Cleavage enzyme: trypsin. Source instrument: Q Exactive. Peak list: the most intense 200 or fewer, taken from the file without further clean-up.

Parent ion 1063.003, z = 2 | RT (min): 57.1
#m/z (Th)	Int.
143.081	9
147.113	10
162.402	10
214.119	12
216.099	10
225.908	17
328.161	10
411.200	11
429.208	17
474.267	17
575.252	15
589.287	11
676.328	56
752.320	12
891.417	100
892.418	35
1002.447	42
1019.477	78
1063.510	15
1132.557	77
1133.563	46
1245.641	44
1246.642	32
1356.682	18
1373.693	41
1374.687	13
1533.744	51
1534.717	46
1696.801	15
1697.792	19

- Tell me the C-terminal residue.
  Lysine [K].

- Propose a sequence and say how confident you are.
  AAANTYC(+57.02)QLLQSQSDNNVK - secure

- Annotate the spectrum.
  143.081: b2, 147.113: y1, 214.119: b3, 216.099: internal-NT, 328.161: b4, 411.200: b5-H2O, 429.208: b5, 474.267: y4, 575.252: b6-NH3, 589.287: y5, 676.328: y6, 891.417: y8, 892.418: y8 M+1, 1002.447: y9-NH3, 1019.477: y9, 1132.557: y10, 1133.563: y10 M+1, 1245.641: y11, 1246.642: y11 M+1, 1356.682: y12-NH3, 1373.693: y12, 1374.687: y12 M+1, 1533.744: y13, 1696.801: y14, 1697.792: y14 M+1

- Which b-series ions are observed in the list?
  b2, b3, b4 and b5.

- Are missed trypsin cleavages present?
  There are none.